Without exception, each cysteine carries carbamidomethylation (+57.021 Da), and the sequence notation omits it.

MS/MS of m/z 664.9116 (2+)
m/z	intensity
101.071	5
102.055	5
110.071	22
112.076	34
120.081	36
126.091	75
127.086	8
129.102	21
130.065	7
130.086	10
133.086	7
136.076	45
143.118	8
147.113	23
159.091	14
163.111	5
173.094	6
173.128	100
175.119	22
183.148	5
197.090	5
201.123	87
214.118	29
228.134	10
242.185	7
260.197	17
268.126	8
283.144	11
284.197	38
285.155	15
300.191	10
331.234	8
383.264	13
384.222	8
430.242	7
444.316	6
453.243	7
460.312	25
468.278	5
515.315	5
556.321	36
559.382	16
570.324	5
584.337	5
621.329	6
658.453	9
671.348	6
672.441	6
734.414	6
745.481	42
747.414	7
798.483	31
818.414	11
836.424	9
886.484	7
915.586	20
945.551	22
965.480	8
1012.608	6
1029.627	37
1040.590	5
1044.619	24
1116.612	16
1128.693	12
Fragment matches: 147.113 y1 +K | 260.197 y2 +L | 460.312 y4 +SI | 559.382 y5 +V | 658.453 y6 +V | 745.481 y7 +S | 915.586 y8 +K[+42.0106] | 1029.627 y9 +N | 515.315 y9(2+) | 1128.693 y10 +V | 201.123 b2 +SL | 300.191 b3 +V | 584.337 b5 +NK[+42.0106] | 129.102 y1-H2O | 130.086 y1-NH3 | 242.185 y2-H2O | 1012.608 y9-NH3 | 173.128 a2 | 384.222 int VNK[+42.0106] | 126.091 immonium K(ac)-NH3 | 143.118 immonium K(ac)
Candidate sequences:
#1 SLVNK[+42.0106]SVVSILK: 0.99
Share of listed intensity explained: 48%; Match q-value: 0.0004; Protein: Glyceraldehyde-3-phosphate dehydrogenase (gap2, Q9FC43); Protein positions: 42-53; Protein's organism: Streptomyces coelicolor; Observed mass: 1327.809 Da; Order taken from the database: S1-L2, S9-I10

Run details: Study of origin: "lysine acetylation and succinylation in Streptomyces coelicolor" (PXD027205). Sample from Streptomyces coelicolor. Experimental condition: strain: M145; material: mycelium cells; medium: TSB with 50 mM glucose; time: log phase, 2 days. The peptides come from proteins digested with trypsin. Setup: Q Exactive HF-X, HCD.